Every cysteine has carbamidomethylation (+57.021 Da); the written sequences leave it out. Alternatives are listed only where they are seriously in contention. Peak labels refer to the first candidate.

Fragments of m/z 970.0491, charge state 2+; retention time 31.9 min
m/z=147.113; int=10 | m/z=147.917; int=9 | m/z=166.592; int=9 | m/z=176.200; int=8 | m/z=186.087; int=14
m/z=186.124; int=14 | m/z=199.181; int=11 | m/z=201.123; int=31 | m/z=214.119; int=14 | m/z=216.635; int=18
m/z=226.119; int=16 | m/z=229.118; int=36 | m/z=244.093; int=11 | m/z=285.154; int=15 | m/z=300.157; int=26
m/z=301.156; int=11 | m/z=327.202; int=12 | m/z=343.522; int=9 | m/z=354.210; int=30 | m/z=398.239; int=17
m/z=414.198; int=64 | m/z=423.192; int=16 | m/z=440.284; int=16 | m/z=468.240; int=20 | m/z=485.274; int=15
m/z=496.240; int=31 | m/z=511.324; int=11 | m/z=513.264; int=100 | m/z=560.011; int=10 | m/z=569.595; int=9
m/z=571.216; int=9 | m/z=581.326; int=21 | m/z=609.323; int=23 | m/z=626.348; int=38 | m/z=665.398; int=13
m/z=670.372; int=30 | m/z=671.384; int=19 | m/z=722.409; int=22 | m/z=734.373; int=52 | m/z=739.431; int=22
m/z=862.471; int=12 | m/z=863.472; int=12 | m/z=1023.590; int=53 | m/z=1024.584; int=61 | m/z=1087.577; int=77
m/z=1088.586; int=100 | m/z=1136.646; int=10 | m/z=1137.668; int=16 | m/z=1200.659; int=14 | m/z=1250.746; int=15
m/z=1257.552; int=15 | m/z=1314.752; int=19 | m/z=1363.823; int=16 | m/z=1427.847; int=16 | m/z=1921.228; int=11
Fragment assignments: 147.11 = y1; 186.09 = AN internal; 186.12 = NV-CO internal; 201.12 = a2; 214.12 = NV internal; 226.12 = PQ internal; 229.12 = b2; 285.15 = ANV internal; 300.16 = b3; 327.20 = NVI internal; 354.21 = PQK internal; 398.24 = LANV internal; 414.20 = b4; 423.19 = y3; 440.28 = NVIL internal; 485.27 = a5; 496.24 = b5-NH3; 513.26 = b5; 609.32 = b6-NH3; 626.35 = b6; 665.40 = PQKPTI internal; 670.37 = y6-CH4SO; 722.41 = b7-NH3; 734.37 = y6; 739.43 = b7; 862.47 = y7; 863.47 = y7 isotope; 1087.58 = y9; 1088.59 = y9 isotope; 1200.66 = y10
Rank 1: DLANVILIPQKPTIM[+15.9949]EK (99%)
Calculated monoisotopic mass: 1938.0860 Da; Error: -1.2 ppm; Matched intensity: 68%; Bonds covered: 11 of 16; Precursor neutral mass: 1938.084 Da

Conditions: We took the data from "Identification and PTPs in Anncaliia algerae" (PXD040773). The sample comes from Anncaliia algerae. Sample conditions: material: purified polar tubes from germinated spores; extract: total extract: 2.5% SDS with 100 mM DTT. Protein cleavage by trypsin. Mass spectrometer Q Exactive HF, fragmentation HCD.